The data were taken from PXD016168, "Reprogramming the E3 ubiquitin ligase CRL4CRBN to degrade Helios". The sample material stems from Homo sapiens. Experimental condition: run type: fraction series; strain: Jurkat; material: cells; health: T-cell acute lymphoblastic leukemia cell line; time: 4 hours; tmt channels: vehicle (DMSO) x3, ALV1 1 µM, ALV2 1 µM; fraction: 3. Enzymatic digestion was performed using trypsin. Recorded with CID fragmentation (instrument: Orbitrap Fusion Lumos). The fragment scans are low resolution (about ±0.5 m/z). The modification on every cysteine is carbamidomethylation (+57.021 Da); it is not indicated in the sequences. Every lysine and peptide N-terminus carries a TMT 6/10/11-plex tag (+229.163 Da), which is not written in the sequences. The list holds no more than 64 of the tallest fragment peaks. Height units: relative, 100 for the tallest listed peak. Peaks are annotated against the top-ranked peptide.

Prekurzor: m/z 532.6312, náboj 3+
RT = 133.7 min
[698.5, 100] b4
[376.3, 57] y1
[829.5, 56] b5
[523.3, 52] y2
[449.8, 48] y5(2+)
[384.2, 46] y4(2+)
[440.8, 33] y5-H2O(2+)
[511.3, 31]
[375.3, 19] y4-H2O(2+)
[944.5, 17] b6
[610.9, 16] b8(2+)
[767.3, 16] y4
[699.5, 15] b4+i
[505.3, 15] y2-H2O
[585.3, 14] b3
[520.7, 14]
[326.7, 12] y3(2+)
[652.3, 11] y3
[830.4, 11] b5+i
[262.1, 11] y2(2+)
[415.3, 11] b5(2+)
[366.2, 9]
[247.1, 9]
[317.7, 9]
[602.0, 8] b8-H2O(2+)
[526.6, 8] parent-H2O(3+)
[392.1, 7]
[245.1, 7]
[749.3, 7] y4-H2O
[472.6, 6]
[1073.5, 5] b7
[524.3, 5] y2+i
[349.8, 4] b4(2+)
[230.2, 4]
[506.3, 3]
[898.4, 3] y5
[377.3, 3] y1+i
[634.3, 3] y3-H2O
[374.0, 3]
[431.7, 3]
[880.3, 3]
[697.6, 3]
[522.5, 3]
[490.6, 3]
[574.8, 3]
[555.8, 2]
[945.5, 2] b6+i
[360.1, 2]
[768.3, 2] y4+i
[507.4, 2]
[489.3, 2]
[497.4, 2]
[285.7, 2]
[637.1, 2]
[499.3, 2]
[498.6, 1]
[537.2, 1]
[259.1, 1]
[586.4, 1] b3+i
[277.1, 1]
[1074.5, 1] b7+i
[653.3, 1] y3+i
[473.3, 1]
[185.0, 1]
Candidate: LELIMDEM[Oxidation]K (prob. 99%)
Chemical formula: C64[13C]8H124N12[15N]2O21S2
Theoretical neutral mass: 1594.8716 Da
Precursor error: +0.1 ppm
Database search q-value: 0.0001
From protein: Pumilio homolog 3 (PUM3, Q15397)
Taxon: Homo sapiens
Order not shown by the fragments: L1-L3